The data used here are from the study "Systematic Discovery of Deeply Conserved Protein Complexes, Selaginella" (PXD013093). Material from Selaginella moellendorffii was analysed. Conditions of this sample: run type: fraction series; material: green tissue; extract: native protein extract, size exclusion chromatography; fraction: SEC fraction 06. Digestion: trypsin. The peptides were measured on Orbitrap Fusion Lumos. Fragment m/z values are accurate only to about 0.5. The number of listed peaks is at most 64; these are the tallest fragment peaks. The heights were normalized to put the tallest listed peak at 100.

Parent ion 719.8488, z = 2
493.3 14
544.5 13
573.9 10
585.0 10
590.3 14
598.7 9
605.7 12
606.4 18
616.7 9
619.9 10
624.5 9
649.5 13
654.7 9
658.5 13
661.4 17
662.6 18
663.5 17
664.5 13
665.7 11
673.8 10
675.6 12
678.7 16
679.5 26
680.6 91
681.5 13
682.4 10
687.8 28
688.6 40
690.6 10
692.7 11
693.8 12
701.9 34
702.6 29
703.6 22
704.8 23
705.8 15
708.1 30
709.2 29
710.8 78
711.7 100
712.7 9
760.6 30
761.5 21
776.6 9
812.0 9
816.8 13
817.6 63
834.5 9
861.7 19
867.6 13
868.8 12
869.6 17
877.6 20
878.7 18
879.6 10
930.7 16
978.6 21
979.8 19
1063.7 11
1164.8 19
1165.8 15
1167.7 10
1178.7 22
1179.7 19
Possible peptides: {"LFAETSDMSNPVK": "99%"}
Modified residues: none
Molecular formula: C62H99N15O22S
Precursor error: +1.4 ppm
Explained intensity: 15%
Bonds covered: 5 of 12
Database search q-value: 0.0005
Residues the ladder does not order: L1-F2, A3-E4, M8-K13
Ion assignments: y6 = 675.6, y8 = 877.6, y9 = 978.6, y11 = 1178.7, b6 = 649.5, y5 or b5-H2O = 544.5, precursor-H2O++ = 710.8, y11 isotope = 1179.7